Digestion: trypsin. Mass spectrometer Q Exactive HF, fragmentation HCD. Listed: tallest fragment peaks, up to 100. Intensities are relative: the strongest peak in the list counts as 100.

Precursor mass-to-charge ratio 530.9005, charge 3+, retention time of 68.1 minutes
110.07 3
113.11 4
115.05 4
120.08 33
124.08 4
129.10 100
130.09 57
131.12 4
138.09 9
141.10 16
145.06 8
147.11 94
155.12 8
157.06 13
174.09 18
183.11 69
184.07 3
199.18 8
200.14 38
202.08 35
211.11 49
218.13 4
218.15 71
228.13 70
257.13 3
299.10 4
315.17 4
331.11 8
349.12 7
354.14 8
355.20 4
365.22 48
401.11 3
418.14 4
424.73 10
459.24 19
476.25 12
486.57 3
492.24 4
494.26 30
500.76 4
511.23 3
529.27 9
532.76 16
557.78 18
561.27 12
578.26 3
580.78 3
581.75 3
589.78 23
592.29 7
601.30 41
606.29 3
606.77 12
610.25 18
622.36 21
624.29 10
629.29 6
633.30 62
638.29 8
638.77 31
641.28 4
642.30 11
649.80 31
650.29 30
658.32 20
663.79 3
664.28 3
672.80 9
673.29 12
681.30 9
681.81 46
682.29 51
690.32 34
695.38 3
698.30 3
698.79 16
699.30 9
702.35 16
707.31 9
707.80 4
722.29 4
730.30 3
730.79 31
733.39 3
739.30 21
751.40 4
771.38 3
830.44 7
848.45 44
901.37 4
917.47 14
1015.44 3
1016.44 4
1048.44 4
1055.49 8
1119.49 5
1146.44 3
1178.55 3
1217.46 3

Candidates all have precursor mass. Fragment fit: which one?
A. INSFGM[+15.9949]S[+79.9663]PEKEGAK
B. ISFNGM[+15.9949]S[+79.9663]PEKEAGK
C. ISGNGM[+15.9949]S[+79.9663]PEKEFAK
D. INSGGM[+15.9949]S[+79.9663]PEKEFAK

Best fit: D
Matched b and y ions per candidate: 8 for A, 3 for B, 13 for C and 17 for D.

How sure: confident, 99%
Fragment ions:
129.10 → y1-H2O
147.11 → y1
218.15 → y2
228.13 → b2
183.11 → y3++
633.30 → y12-H3PO4++
130.09 → y1-NH3
682.29 → y12++
211.11 → b2-NH3
365.22 → y3
848.45 → y7
200.14 → a2
202.08 → internal NS
690.32 → y13-H3PO4++
120.08 → Imm-F
730.79 → y13-NH3++
638.77 → y11++
494.26 → y4
589.78 → y11-H3PO4++
622.36 → y5
739.30 → y13++
459.24 → y8-H3PO4++
610.25 → y10++
174.09 → internal NS-CO
532.76 → y9-H3PO4++
702.35 → internal PEKEFA
917.47 → y8-H3PO4
606.77 → y11-CH4SO++
476.25 → y4-H2O
561.27 → y10-H3PO4++
424.73 → y7++
707.31 → y13-CH4SO++
145.06 → internal SG
638.29 → b12-H3PO4++
830.44 → y7-H2O
349.12 → internal SGGM[+15.9949]
315.17 → b3
751.40 → y6
355.20 → internal PEK
115.05 → internal GG
184.07 → internal NS-H2O
581.75 → y9++
1178.55 → y11-H3PO4
578.26 → y10-CH4SO++
733.39 → y6-H2O
730.30 → y13-H2O++
1015.44 → y8